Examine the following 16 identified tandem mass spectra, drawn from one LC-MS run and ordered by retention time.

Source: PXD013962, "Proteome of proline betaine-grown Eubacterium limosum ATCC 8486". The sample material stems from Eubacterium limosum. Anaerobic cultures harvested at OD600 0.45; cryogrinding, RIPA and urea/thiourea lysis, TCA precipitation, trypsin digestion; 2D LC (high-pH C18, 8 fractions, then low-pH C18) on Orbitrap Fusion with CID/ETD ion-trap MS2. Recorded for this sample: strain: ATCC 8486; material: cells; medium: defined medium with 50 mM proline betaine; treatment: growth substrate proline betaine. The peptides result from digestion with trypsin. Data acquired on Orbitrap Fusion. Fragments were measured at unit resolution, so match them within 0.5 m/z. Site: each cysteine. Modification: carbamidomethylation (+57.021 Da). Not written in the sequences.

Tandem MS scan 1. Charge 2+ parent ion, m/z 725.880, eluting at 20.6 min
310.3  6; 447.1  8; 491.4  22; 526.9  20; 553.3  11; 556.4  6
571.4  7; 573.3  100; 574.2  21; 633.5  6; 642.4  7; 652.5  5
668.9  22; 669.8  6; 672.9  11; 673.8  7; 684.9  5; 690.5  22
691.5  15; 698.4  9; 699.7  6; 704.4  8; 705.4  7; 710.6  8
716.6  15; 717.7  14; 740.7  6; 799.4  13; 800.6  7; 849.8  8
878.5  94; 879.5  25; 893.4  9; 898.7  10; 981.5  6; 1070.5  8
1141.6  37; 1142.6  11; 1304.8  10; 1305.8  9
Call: RLTSDPEVTAAYK (very high, 99%)
Interpreted peaks:
y2: 310.3
y5: 553.3
b5-NH3: 556.4
b11++: 571.4
b5: 573.3
b5 iso1: 574.2
a6: 642.4
b7: 799.4
b7 iso1: 800.6
y8: 878.5
y8 iso1: 879.5
b9-H2O: 981.5
b10: 1070.5
b11: 1141.6
b11 iso1: 1142.6
b12: 1304.8
b12 iso1: 1305.8

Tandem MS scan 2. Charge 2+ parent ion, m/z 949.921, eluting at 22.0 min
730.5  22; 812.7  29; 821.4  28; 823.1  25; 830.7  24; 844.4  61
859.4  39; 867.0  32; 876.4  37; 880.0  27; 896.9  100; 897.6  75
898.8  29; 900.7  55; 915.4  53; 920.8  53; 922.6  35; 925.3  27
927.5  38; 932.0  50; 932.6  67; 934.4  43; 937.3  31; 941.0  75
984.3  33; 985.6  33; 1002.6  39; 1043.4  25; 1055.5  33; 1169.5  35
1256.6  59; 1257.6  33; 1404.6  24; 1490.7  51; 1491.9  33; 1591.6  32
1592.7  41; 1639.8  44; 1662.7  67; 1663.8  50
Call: VHATSFSNASSSGCMDIK (very high, 99%)
Interpreted peaks:
b7: 730.5
y16-H2O++: 823.1
b8: 844.4
y8: 897.6
y8 iso1: 898.8
y17++: 900.7
b9: 915.4
parent-H2O++: 941.0
y9: 984.3
b10: 1002.6
y10: 1055.5
y11: 1169.5
y12: 1256.6
y12 iso1: 1257.6
y14: 1490.7
y14 iso1: 1491.9
y15: 1591.6
b16: 1639.8
y16: 1662.7
y16 iso1: 1663.8

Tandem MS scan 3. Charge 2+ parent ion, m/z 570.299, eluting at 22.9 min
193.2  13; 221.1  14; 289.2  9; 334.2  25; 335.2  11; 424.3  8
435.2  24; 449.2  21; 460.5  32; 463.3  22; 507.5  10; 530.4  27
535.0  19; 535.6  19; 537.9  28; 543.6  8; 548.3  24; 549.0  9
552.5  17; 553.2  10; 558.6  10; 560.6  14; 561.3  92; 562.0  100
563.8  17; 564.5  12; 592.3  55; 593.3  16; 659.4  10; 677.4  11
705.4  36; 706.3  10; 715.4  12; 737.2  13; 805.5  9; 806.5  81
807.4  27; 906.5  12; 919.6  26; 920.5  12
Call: GYLTIEQTSK (very high, 99%)
Interpreted peaks:
a2: 193.2
b2: 221.1
b3: 334.2
y3: 335.2
b4: 435.2
y8++: 460.5
y4: 463.3
b5-H2O: 530.4
b5: 548.3
parent-H2O++: 561.3
y5: 592.3
y5 iso1: 593.3
b6-H2O: 659.4
b6: 677.4
y6: 705.4
y6 iso1: 706.3
b7: 805.5
y7: 806.5
y7 iso1: 807.4
b8: 906.5
y8: 919.6
y8 iso1: 920.5

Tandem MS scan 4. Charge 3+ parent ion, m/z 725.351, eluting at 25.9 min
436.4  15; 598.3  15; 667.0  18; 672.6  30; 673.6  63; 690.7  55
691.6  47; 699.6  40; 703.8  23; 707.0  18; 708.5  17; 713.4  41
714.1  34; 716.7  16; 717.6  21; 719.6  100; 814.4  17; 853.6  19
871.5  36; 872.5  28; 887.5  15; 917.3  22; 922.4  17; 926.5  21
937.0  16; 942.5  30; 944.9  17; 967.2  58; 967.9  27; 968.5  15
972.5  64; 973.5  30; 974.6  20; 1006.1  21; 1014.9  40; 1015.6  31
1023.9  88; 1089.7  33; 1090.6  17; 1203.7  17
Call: KLTGYDTYFLTGTDEHGQK (very high, 99%)
Interpreted peaks:
y8++: 436.4
y5: 598.3
y6: 713.4
parent-H2O+++: 719.6
y7: 814.4
b15++ or y8-H2O: 853.6
y8: 871.5
b16++: 922.4
b8: 942.5
y17++: 967.2
y9: 972.5
y9 iso1: 973.5
b18++: 1014.9
y18++: 1023.9
b9: 1089.7
b9 iso1: 1090.6

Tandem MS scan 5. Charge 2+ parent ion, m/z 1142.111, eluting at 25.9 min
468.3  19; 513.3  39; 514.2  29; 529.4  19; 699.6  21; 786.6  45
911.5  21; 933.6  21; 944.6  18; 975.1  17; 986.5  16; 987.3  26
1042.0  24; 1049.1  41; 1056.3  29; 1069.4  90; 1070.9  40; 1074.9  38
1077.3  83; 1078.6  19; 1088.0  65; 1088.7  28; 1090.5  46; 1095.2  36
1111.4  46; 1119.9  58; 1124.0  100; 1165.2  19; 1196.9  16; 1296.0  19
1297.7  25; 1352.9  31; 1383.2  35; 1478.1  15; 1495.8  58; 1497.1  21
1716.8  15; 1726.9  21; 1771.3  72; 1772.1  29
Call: VCGTTGVILSAHTSLGTDPIRK (high, 90%)
Interpreted peaks:
y4: 513.3
y7: 786.6
y18++: 933.6
y9: 986.5
b21++: 1069.4
y10: 1088.0
b12: 1196.9
y12: 1296.0
b13: 1297.7
y14-H2O: 1478.1
y14: 1495.8

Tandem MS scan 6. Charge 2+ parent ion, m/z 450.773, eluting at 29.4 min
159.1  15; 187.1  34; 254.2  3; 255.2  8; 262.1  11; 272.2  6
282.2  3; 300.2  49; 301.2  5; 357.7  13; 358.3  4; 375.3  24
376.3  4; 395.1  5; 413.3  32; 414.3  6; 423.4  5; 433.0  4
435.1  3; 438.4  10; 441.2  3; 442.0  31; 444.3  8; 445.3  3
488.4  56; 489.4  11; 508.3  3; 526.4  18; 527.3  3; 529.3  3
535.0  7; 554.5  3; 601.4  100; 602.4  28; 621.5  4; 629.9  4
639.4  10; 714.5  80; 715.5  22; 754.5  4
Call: DALLILDK (very high, 99%)
Interpreted peaks:
a2: 159.1
b2: 187.1
y2: 262.1
a3: 272.2
b3-H2O: 282.2
b3: 300.2
y6++: 357.7
y3: 375.3
y3 iso1: 376.3
b4: 413.3
b4 iso1: 414.3
parent-H2O++: 442.0
y4: 488.4
y4 iso1: 489.4
b5-H2O: 508.3
b5: 526.4
b5 iso1: 527.3
y5: 601.4
y5 iso1: 602.4
b6-H2O: 621.5
b6: 639.4
y6: 714.5
y6 iso1: 715.5
b7: 754.5

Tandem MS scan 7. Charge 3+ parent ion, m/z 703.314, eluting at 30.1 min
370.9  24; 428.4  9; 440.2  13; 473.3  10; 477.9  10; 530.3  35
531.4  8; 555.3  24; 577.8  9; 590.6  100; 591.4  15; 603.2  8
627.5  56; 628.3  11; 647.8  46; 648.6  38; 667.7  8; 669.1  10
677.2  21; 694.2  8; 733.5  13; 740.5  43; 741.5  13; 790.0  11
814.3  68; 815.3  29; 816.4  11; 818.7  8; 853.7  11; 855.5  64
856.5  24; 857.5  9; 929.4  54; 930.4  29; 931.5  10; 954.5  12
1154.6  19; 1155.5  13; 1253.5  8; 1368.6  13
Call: YFCDEVDPQVDPLGPDNK (high, 90%)
Interpreted peaks:
y7++: 370.9
y8++: 428.4
y4: 473.3
y9++: 477.9
y5: 530.3
y5 iso1: 531.4
b9++: 577.8
y11++: 590.6
b10++: 627.5
y12++: 647.8
b12++: 733.5
y7: 740.5
y7 iso1: 741.5
b13++: 790.0
b6: 814.3
b6 iso1: 815.3
b14++: 818.7
y8: 855.5
y8 iso1: 856.5
b7: 929.4
b7 iso1: 930.4
y9: 954.5
b9: 1154.6
b9 iso1: 1155.5
b10: 1253.5
b11: 1368.6

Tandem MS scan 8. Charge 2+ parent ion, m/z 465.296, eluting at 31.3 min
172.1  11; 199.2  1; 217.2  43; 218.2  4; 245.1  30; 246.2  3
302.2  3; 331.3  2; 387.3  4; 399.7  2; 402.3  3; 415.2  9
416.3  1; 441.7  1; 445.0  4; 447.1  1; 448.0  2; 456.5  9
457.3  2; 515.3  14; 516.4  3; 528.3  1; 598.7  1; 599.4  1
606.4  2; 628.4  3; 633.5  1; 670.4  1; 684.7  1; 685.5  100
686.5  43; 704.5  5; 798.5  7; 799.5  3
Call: MIGIIAALK (very high, 99%)
Interpreted peaks:
a2: 217.2
b2: 245.1
b3: 302.2
a4: 387.3
y4: 402.3
b4: 415.2
b4 iso1: 416.3
parent-H2O++: 456.5
y5: 515.3
y5 iso1: 516.4
b5: 528.3
y6: 628.4
b7: 670.4
y7: 685.5
y7 iso1: 686.5
y8: 798.5
y8 iso1: 799.5

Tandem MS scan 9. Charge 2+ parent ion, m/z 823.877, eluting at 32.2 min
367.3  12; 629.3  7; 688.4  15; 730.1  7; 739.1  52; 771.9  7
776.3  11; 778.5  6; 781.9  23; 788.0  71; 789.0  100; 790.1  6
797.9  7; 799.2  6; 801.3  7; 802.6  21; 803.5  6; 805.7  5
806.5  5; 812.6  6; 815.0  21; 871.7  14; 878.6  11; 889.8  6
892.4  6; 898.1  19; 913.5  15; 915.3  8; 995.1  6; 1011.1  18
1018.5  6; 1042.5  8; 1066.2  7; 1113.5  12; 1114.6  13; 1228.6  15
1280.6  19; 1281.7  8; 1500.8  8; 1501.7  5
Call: AVTFDAEHFFDGYK (very high, 99%)
Interpreted peaks:
y3: 367.3
y5: 629.3
y11++: 688.4
y12++: 739.1
y6: 776.3
parent-H2O++: 815.0
y7: 913.5
b9: 1018.5
y8: 1042.5
y9: 1113.5
y10: 1228.6
b11: 1280.6
b11 iso1: 1281.7
b13: 1500.8
b13 iso1: 1501.7

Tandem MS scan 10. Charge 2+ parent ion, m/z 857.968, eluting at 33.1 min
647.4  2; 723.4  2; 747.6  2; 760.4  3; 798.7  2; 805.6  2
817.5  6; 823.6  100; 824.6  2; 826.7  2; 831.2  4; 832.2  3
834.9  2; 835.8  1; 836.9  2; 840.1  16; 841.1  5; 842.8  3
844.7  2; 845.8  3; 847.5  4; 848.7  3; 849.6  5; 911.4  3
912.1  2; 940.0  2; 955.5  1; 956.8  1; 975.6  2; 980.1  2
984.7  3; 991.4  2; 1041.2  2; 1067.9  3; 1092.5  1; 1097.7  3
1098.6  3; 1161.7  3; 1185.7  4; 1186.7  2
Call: GLVFLSNHSPFEVIR (high, 90%)
Interpreted peaks:
y6: 760.4
y7: 847.5
b9: 955.5
y8: 984.7
y10: 1185.7
y10 iso1: 1186.7

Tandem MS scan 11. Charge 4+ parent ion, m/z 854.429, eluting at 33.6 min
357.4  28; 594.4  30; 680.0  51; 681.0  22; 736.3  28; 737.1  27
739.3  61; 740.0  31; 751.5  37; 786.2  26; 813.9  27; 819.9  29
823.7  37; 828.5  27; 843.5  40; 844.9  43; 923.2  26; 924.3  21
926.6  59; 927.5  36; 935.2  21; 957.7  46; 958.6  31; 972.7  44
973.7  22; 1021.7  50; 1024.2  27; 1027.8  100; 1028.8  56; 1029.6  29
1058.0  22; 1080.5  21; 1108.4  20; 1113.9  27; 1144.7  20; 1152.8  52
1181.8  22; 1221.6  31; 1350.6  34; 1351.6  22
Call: RWESEGAEYLHLVDLDGAFDGKPQNLEVVK (high, 90%)
Interpreted peaks:
b11++: 680.0
b12++: 736.3
y14++: 751.5
b13++: 786.2
b14++: 843.5
y17++: 923.2
y8: 926.6
y8 iso1: 927.5
b16++: 957.7
y18++: 972.7
b18++: 1021.7
b27+++: 1024.2
a9: 1080.5
b9: 1108.4
b20++: 1152.8
b10: 1221.6

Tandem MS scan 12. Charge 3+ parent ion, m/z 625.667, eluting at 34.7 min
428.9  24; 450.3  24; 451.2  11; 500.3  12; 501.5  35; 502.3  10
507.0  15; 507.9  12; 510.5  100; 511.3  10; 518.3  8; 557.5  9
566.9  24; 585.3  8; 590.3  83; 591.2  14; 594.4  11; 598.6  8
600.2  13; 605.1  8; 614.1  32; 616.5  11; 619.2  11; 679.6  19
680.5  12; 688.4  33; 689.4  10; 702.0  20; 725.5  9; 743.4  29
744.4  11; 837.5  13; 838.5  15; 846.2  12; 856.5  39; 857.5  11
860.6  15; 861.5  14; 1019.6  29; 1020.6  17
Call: LADSLGSVLPSFGLNEQK (very high, 99%)
Interpreted peaks:
b9++: 428.9
b5: 500.3
y9-H2O++: 501.5
y9++: 510.5
y4: 518.3
y10++: 566.9
b12-H2O++: 585.3
b12++: 594.4
b13-H2O++: 614.1
y11++: 616.5
b14++ or y13-H2O++: 679.6
y6: 688.4
y6 iso1: 689.4
b8-H2O: 725.5
b8: 743.4
b8 iso1: 744.4
b9-H2O: 838.5
y16++: 846.2
b9: 856.5
b9 iso1: 857.5
y9: 1019.6
y9 iso1: 1020.6

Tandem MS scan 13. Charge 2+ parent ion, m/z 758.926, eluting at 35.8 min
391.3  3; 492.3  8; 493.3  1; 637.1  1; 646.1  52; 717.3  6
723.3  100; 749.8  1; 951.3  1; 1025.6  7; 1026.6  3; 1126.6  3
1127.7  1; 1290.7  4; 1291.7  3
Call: LLPSQLEMLTPFK (high, 90%)
Interpreted peaks:
y3: 391.3
y4: 492.3
y4 iso1: 493.3
y11++: 646.1
b9: 1025.6
b9 iso1: 1026.6
b10: 1126.6
b10 iso1: 1127.7
y11: 1290.7
y11 iso1: 1291.7

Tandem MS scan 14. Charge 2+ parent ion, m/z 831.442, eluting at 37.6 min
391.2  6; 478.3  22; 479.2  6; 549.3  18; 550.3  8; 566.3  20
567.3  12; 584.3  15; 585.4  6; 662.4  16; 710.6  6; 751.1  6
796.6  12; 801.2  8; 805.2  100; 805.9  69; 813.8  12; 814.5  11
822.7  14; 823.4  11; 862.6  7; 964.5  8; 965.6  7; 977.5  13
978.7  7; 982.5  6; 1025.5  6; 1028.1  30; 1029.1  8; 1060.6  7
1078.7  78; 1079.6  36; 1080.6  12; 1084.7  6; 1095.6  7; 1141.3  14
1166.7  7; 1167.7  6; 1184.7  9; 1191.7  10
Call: ELNNITDTVLASMLK (very high, 99%)
Interpreted peaks:
y3: 391.2
y4: 478.3
y4 iso1: 479.2
y5: 549.3
y5 iso1: 550.3
b5-H2O: 566.3
b5: 584.3
b5 iso1: 585.4
y6: 662.4
y13++: 710.6
parent-H2O++: 822.7
y8: 862.6
y9: 977.5
y9 iso1: 978.7
b9-H2O: 982.5
y10-H2O: 1060.6
y10: 1078.7
y10 iso1: 1079.6
b10-H2O: 1095.6
b11-H2O: 1166.7
b11: 1184.7
y11: 1191.7

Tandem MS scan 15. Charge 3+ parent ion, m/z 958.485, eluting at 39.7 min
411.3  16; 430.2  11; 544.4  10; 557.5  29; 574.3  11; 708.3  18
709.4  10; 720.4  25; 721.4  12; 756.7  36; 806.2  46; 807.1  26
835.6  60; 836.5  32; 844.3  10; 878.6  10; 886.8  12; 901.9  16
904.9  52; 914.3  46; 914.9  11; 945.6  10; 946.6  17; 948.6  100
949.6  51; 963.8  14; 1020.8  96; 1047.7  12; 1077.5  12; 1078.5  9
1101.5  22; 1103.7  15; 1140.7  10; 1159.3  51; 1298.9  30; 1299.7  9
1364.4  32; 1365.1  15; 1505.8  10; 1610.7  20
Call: AVQMGGPSGGCVPAELVDTVIDYPSIIK (high, 90%)
Interpreted peaks:
b4: 430.2
b6: 544.4
y5: 557.5
y6: 720.4
y6 iso1: 721.4
b16++: 756.7
b17++: 806.2
y7: 835.6
y7 iso1: 836.5
y16++: 886.8
b19-H2O++: 904.9
b19++: 914.3
y8: 948.6
y8 iso1: 949.6
b20++: 963.8
y9: 1047.7
b22++: 1077.5
b12: 1101.5
b23++: 1159.3
b26-H2O++: 1298.9
b27++: 1364.4
b17: 1610.7

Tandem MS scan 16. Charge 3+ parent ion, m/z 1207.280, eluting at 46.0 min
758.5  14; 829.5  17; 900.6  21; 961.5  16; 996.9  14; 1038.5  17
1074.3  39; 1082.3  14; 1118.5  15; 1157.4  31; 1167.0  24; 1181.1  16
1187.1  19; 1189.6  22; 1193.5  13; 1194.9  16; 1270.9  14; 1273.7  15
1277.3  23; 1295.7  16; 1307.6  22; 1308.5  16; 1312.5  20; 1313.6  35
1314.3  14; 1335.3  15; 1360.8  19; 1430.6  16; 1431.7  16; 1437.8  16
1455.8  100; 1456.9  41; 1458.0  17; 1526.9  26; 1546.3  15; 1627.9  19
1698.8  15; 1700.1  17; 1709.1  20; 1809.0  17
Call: ITYSAECANAIIGDTDILATAPDVMIAAGLGDVLGK (high, 90%)
Interpreted peaks:
y8: 758.5
y9: 829.5
y10: 900.6
b18++: 961.5
b19++: 996.9
b20-H2O++: 1038.5
b21-H2O++: 1074.3
y24++: 1157.4
b12: 1307.6
b12 iso1: 1308.5
b26++: 1360.8
y15-H2O: 1437.8
y15: 1455.8
y15 iso1: 1456.9
y16: 1526.9
y17: 1627.9
b34-H2O++: 1700.1
b34++: 1709.1
b17: 1809.0